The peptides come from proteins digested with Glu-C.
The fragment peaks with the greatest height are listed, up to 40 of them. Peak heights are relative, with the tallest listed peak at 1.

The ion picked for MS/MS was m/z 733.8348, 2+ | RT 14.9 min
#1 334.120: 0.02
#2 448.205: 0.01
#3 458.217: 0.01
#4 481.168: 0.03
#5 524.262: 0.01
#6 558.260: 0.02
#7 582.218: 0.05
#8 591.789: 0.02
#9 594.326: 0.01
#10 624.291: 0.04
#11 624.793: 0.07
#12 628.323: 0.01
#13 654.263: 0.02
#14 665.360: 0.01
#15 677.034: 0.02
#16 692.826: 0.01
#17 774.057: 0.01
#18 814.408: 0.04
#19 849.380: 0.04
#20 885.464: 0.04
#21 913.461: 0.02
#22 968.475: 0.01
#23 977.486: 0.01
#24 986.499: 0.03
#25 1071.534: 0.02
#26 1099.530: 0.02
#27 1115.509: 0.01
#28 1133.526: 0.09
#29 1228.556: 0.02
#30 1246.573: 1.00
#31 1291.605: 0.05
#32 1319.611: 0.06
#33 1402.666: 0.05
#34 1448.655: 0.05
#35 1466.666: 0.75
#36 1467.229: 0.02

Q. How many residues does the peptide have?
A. Length: 13 residues.

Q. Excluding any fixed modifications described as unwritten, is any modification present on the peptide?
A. Yes, specifically oxidation on M11.

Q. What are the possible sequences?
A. GYPGDKPVATM(+15.99)WE
Estimated confidence: high
Lower-ranked matches: none

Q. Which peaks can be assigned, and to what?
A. y11+ 1246.573, precursor+ 1466.666, b11+ 1133.526, b12+ 1319.611, y4+ 582.218, a12+ 1291.605, y7+ 849.380, b9+ 885.464, b8+ 814.408, b10+ 986.499, y3+ 481.168, b11-H2O++ 558.260, int M(+15.99)W 334.120, y11-H2O+ 1228.556, b11-H2O+ 1115.509, y8+ 977.486, int PGDKPV 594.326, b10-H2O+ 968.475

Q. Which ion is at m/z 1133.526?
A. The peak at m/z 1133.526 is assigned to b11+, which represents the first 11 residues (GYPGDKPVATM), charge 1+.

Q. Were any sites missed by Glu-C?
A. No.